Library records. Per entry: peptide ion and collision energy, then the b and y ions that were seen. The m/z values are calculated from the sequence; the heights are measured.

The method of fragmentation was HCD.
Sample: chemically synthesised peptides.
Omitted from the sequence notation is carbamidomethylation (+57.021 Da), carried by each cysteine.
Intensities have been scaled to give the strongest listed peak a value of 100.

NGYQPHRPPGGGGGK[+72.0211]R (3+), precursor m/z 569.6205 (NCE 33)
• 335.135 12 b3
• 427.728 11 y9^2
• 622.834 100 y12^2
• 686.863 14 y13^2
• 854.448 10 y9

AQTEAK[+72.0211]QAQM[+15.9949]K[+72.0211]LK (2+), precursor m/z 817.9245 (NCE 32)
• 147.113 91 y1
• 200.103 100 b2
• 260.197 17 y2
• 301.151 43 b3
• 430.193 10 b4
• 460.313 16 y3
• 501.230 23 b5
• 514.754 5 b9^2
• 567.813 6 y8^2
• 607.348 33 y4
• 688.330 8 b11^2
• 718.377 18 y11^2
• 735.407 37 y5
• 744.872 11 b12^2
• 782.406 7 y12^2
• 806.444 43 y6
• 900.442 5 b8
• 934.503 70 y7
• 1205.656 10 y9
• 1334.698 3 y10

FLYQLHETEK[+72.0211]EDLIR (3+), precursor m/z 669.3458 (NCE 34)
• 175.119 57 y1
• 261.160 48 b2
• 288.203 13 y2
• 401.287 47 y3
• 423.240 3 y6^2
• 516.314 39 y4
• 552.282 4 b4
• 645.357 44 y5
• 671.336 82 y10^2
• 727.878 31 y11^2
• 791.907 6 y12^2
• 845.473 44 y6
• 873.439 100 y13^2
• 929.981 16 y14^2
• 931.467 28 b7
• 974.515 30 y7
• 1032.515 16 b8
• 1075.563 96 y8
• 1161.557 5 b9
• 1204.606 98 y9
• 1341.664 64 y10
• 1454.749 23 y11